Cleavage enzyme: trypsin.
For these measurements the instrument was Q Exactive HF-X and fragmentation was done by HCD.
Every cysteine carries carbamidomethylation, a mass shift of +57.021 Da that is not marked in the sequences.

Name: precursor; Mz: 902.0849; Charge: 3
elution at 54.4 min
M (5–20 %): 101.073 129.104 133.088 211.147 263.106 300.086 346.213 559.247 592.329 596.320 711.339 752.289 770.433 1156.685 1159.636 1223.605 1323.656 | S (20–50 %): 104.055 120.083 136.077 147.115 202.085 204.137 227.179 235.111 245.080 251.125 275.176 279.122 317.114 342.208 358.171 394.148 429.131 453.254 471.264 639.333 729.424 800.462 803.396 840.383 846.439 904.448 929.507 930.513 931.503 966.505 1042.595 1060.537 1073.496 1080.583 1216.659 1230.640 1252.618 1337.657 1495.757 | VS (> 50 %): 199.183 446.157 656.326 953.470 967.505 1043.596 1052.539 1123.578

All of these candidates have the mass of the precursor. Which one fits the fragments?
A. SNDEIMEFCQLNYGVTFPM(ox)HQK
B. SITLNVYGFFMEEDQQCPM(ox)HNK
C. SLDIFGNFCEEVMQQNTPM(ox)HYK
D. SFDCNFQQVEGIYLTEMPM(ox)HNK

SNDEIMEFCQLNYGVTFPM(ox)HQK, listed as A.

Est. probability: 0.90
Peak annotations: y1 = 147.115 | y2 = 275.176 | y5 = 656.326 | y6 = 803.396 | y7 = 904.448 | y9 = 1060.537 | y10 = 1223.605 | y11 = 1337.657 | y17++ = 1073.496 | b2 = 202.085 | b3 = 317.114 | b4 = 446.157 | b5 = 559.247 | y1-H2O = 129.104 | y5-CH4SO = 592.329 | b3-NH3 = 300.086 | b4-NH3 = 429.131 | immonium Q = 101.073 | immonium M = 104.055 | immonium F = 120.083 | immonium Y = 136.077
Likely also present: MFDSAEAVIEDSYAAGK (2+), giving y2 = 204.137 | b2 = 279.122 | y4 = 346.213 | b3 = 394.148 | y7 = 711.339 | y8 = 840.383 | y9 = 953.470 | y10 = 1052.539 | y11 = 1123.578 | y12 = 1252.618 | y13 = 1323.656